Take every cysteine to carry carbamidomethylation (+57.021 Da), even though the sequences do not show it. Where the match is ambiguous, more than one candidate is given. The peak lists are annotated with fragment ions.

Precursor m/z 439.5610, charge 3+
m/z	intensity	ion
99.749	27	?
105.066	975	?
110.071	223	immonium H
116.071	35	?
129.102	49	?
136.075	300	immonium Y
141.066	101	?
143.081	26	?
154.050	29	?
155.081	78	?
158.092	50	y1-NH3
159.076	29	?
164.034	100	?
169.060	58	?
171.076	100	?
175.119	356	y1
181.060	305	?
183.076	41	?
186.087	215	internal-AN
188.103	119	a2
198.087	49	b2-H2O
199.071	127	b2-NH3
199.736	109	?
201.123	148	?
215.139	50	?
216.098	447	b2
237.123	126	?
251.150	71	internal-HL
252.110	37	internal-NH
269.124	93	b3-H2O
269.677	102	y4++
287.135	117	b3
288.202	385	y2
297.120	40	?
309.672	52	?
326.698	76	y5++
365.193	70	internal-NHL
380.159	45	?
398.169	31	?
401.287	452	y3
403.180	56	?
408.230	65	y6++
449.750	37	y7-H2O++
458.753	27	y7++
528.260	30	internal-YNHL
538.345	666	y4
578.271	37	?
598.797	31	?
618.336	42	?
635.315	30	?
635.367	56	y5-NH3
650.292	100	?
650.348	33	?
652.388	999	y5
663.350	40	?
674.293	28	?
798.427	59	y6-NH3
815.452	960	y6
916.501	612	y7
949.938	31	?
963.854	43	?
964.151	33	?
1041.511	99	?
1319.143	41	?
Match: SQANTYNHLLR [0.99]
Monoisotopic mass: 1315.6633 Da | Precursor mass error: -1.6 ppm | Explained intensity: 68% | Bonds covered: 9 of 10 | Order not shown by the fragments: S1-Q2

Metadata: The biological source of the sample is Schistosoma mansoni. Sample details: material: esophageal fragment of adult worm; time: adult, 45 days after mouse infection. Enzyme: trypsin. MS used: Q Exactive HF.